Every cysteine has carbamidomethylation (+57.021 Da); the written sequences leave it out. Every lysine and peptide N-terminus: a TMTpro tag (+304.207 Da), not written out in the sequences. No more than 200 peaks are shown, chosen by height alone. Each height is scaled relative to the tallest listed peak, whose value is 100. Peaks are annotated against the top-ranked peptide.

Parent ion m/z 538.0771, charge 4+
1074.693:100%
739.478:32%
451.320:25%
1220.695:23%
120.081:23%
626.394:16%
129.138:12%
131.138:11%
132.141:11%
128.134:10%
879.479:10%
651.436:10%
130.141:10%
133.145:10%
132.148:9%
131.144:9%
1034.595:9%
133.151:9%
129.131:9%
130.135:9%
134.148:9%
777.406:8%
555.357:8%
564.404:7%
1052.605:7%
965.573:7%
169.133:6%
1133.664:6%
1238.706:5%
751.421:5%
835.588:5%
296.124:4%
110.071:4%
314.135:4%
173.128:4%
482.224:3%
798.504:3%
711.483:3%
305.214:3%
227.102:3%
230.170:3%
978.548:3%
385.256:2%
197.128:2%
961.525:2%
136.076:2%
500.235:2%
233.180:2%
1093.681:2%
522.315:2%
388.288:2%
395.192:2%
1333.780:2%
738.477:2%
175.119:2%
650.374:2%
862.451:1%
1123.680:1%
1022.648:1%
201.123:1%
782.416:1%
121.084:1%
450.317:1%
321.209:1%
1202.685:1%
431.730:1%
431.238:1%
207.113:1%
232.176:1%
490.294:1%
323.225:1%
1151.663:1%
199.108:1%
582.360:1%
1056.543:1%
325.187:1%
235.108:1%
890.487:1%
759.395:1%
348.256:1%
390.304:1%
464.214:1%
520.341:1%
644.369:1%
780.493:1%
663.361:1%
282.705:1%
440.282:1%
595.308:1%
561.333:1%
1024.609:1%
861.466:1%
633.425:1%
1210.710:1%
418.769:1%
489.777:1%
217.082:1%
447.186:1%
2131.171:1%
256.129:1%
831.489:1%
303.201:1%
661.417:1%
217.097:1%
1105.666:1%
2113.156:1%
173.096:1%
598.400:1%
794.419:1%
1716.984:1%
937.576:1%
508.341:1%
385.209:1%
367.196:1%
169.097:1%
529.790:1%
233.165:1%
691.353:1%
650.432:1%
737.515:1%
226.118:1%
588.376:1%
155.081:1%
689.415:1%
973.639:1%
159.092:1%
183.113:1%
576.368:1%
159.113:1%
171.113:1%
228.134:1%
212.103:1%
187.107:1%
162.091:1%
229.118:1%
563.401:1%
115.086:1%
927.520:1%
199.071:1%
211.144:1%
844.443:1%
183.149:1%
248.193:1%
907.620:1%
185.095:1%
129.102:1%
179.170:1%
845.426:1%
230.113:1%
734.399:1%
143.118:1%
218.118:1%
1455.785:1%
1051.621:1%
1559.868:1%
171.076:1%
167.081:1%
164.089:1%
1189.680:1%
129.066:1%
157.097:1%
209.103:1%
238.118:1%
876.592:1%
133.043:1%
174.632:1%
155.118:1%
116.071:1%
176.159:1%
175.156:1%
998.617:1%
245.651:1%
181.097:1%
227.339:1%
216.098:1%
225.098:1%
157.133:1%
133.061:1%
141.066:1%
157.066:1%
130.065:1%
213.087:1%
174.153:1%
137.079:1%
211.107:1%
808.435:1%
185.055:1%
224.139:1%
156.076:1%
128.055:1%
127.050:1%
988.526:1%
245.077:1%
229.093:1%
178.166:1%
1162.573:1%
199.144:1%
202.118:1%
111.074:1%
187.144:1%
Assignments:
ion	m/z
y1 +K	451.32
y2 +L	564.40
y2^2+	282.71
y3 +S	651.44
y4 +F	798.50
y6 +SI	998.62
b2 +IH	555.36
b3 +A	626.39
b4 +L	739.48
b5^2+ +P	418.77
b6 +E	965.57
b7 +S	1052.61
b8 +V	1151.66
b9 +S	1238.71
y3-H2O	633.43
y4-H2O	780.49
b7-H2O	1034.60
b8-H2O	1133.66
b9-H2O	1220.70
b10-H2O	1333.78
a1	390.30
a3	598.40
a4	711.48
a6	937.58
a7	1024.61
a8	1123.68
a9	1210.71
int SV-CO	159.11
int SV-H2O	169.10
int SI-CO	173.13
int SI-H2O	183.11
int LP-CO	183.15
int SV	187.11
int ES-H2O	199.07
int PE-CO	199.11
int SI	201.12
int FS-CO	207.11
int HA	209.10
int LP	211.14
int ES	217.08
int FS-H2O	217.10
int PE	227.10
int FS	235.11
int PES-H2O	296.12
int PES	314.14
int PESVS	500.24
immonium H	110.07
immonium F	120.08
whole tag	305.21
tag reporter	128.13
tag reporter	129.13
tag reporter	129.14
tag reporter	130.14
tag reporter	130.14
tag reporter	131.14
tag reporter	131.14
tag reporter	132.14
tag reporter	132.15
tag reporter	133.15
tag reporter	133.15
tag reporter	134.15
immonium H iso1	111.07
immonium F iso1	121.08
Proposed peptide: IHALPESVSIFSLK (prob. 0.99)
PTMs: only the fixed ones
Calculated monoisotopic mass: 2148.2804 Da
Intensity explained: 61%
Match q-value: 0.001
Taxon: Rattus norvegicus

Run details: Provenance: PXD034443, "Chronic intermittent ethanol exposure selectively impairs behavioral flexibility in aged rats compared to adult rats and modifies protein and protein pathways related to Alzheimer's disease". Species sampled: Rattus norvegicus. Sample details: material: hippocampus; time: aged (70 weeks old at start); tmt mix: ethanol gavage and water gavage rats; fraction: 19. Digest: trypsin. Data acquired on Q Exactive HF.